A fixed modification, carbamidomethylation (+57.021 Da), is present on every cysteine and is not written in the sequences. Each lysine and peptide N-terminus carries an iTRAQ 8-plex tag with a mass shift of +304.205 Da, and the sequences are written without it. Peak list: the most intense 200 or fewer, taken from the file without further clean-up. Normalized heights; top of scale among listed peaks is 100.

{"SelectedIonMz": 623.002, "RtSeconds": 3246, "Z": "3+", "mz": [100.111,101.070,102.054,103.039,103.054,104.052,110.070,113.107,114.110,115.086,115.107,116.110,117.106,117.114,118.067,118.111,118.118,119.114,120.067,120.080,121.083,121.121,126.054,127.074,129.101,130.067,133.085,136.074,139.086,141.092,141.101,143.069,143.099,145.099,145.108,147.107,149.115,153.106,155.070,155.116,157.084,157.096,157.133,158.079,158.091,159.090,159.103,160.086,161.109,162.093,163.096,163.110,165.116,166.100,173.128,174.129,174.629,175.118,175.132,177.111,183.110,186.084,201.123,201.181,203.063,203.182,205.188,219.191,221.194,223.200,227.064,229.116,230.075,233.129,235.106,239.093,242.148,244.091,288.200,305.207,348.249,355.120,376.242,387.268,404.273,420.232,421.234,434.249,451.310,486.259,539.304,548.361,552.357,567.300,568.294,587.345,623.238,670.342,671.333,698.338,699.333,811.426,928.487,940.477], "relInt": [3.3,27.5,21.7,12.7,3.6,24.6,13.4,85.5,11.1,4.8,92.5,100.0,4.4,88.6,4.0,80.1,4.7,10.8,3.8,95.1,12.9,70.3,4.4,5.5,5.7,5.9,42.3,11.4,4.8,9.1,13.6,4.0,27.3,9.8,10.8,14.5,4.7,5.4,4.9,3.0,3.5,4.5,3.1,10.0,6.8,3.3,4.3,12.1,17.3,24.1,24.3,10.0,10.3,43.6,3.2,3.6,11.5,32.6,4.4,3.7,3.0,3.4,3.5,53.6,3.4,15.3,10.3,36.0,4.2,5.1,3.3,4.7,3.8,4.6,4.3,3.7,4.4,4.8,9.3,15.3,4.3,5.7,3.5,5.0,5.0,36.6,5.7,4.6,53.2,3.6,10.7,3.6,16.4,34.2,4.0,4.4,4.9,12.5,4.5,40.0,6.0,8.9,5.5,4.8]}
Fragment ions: {"116.110": "reporter ion", "115.107": "reporter ion", "117.114": "reporter ion", "113.107": "reporter ion", "118.111": "reporter ion", "121.121": "reporter ion", "451.310": "y1", "698.338": "b3", "420.232": "b1", "567.300": "b2", "101.070": "imm. Q", "104.052": "imm. M", "552.357": "y2", "305.207": "intact tag", "670.342": "a3", "114.110": "reporter ion", "119.114": "reporter ion", "539.304": "a2", "811.426": "b4", "421.234": "b1 isotope", "928.487": "y6", "118.118": "reporter ion", "117.106": "reporter ion", "230.075": "internal GGD"}
Sequence: DFMIQGGDFTK [near certain, 99%]
Modified residues: only the fixed ones
Source protein: Peptidyl-prolyl cis-trans isomerase (Dmel\CG2852, Q9W227)
Protein positions: 84-94
Protein's organism: Drosophila melanogaster
Order not shown by the fragments: G6-F9

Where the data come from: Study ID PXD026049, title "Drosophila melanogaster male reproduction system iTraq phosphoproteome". The sample was prepared from Drosophila melanogaster. Conditions of this sample: material: male reproductive system (testis, accessory gland, ejaculatory duct, ejaculatory bulb); extract: TiO2 phosphopeptide enrichment; mixed conditions: Wolbachia wMel-infected and uninfected males, 3 replicates each. The peptides come from proteins digested with trypsin. Peptides were fragmented with HCD and the spectra were recorded on Q Exactive HF.